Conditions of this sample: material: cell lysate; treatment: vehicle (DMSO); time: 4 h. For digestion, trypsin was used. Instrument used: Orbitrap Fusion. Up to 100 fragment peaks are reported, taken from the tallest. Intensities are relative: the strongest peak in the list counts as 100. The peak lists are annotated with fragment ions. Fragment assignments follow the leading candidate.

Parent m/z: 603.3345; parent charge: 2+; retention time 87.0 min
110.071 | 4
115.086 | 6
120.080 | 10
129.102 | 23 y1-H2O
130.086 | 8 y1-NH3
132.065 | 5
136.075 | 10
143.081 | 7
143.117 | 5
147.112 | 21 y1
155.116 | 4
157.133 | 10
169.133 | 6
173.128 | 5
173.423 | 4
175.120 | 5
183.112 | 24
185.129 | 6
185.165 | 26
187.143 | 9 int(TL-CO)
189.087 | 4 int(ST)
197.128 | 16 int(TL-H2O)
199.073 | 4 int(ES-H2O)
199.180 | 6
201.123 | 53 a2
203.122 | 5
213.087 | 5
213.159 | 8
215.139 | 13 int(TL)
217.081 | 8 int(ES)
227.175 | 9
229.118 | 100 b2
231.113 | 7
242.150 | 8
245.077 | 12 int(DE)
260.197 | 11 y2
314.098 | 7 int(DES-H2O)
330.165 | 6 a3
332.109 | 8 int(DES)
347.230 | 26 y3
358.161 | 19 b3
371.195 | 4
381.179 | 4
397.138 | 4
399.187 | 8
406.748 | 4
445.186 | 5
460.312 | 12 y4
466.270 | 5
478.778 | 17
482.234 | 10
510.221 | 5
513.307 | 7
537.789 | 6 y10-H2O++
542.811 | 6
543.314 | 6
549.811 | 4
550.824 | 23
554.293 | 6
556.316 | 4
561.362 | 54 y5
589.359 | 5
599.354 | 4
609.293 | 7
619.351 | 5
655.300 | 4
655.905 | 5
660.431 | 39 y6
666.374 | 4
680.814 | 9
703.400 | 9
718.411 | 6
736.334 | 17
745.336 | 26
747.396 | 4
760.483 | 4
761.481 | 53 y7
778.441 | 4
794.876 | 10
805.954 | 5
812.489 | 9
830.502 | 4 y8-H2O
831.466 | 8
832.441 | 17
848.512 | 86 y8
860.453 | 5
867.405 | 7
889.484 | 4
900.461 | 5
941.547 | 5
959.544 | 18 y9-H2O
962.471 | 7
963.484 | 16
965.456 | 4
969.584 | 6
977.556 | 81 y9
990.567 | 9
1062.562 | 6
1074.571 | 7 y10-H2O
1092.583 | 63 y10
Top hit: LDESTVTLSIK 0.99
PTMs: none | Molecular formula: C52H92N12O20 | Calculated monoisotopic mass: 1204.6551 Da | Mass error: -0.5 ppm | Share of listed intensity explained: 59% | Measured neutral mass: 1204.654 Da | Order not fixed by the main ion series: none